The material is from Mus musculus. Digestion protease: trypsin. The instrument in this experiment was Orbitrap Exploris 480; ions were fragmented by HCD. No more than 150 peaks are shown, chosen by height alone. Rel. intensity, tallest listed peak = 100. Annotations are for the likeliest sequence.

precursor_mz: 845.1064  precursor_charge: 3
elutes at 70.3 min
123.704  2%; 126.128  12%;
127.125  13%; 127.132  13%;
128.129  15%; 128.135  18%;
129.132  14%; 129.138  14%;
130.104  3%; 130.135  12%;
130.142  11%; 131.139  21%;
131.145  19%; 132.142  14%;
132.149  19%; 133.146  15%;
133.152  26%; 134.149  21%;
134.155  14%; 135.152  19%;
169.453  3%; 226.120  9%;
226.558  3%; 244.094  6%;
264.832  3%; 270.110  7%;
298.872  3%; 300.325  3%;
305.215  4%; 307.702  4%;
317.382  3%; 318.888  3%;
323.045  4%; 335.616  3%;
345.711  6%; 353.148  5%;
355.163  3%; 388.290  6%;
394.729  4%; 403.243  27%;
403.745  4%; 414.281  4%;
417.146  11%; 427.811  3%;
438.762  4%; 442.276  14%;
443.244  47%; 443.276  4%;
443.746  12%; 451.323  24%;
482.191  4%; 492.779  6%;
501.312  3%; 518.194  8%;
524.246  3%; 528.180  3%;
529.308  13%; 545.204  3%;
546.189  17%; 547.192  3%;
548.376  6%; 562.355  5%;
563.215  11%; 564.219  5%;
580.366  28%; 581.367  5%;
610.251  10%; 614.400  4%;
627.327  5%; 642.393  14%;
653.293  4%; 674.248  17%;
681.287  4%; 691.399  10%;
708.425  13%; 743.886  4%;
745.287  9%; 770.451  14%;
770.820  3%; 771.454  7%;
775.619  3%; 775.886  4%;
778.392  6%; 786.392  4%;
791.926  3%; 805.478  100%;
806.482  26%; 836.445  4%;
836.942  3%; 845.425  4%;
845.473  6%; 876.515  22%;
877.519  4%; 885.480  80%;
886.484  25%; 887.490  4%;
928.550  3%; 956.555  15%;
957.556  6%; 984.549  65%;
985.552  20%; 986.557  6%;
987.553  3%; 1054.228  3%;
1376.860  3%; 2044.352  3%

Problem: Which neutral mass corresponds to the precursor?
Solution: Taking the proton mass 1.00728 off the m/z and then multiplying by 3 gives 2532.297 Da.

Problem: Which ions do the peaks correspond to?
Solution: 451.323 [y1]; 580.366 [y2]; 708.425 [y3]; 805.478 [y4]; 403.243 [y4++]; 876.515 [y5]; 438.762 [y5++]; 442.276 [b1]; 529.308 [b2]; 642.393 [b3]; 770.451 [b4]; 885.480 [b5]; 443.244 [b5++]; 984.549 [b6]; 492.779 [b6++]; 627.327 [b9++]; 562.355 [y2-H2O]; 691.399 [y3-NH3]; 345.711 [y3-H2O++]; 394.729 [y4-NH3++]; 414.281 [a1]; 501.312 [a2]; 614.400 [a3]; 956.555 [a6]; 226.120 [PQ internal]; 244.094 [QD internal]; 270.110 [PGD internal]; 355.163 [PQE internal]; 417.146 [PGDM[+15.9949] internal]; 546.189 [PGDM[+15.9949]E internal]; 674.248 [PGDM[+15.9949]EQ internal]; 305.215 [tag ion]; 126.128 [reporter]; 127.125 [reporter]; 127.132 [reporter]; 128.129 [reporter]; 128.135 [reporter]; 129.132 [reporter]; 129.138 [reporter]; 130.135 [reporter]; 130.142 [reporter]; 131.139 [reporter]; 131.145 [reporter]; 132.142 [reporter]; 132.149 [reporter]; 133.146 [reporter]; 133.152 [reporter]; 134.149 [reporter]; 134.155 [reporter]; 135.152 [reporter]; 403.745 [y4++ M+1]; 443.276 [b1 M+1]; 443.746 [b5++ M+1]; 547.192 [PGDM[+15.9949]E internal M+1]; 581.367 [y2 M+1]; 771.454 [b4 M+1]; 806.482 [y4 M+1]; 877.519 [y5 M+1]; 886.484 [b5 M+1]; 887.490 [b5 M+2]; 957.556 [a6 M+1]; 985.552 [b6 M+1]; 986.557 [b6 M+2]; 987.553 [b6 M+3]

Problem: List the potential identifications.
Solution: [+304.2071]-HSIQDVPGDM[+15.9949]EQAPQEK[+304.2071]
Match probability: 99%
Runners-up: none close

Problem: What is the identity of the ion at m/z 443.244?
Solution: At m/z 443.244 the ion is b5++, which denotes the first 5 residues (HSIQD), charge 2+.

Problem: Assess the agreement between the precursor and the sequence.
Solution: The m/z calculates to 845.0998, so the error is +7.8 ppm.

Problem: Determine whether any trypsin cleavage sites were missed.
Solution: Zero.

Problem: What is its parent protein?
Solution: Rap guanine nucleotide exchange factor (GEF) 6 (Rapgef6, Q5NCJ1), residues 643 to 659.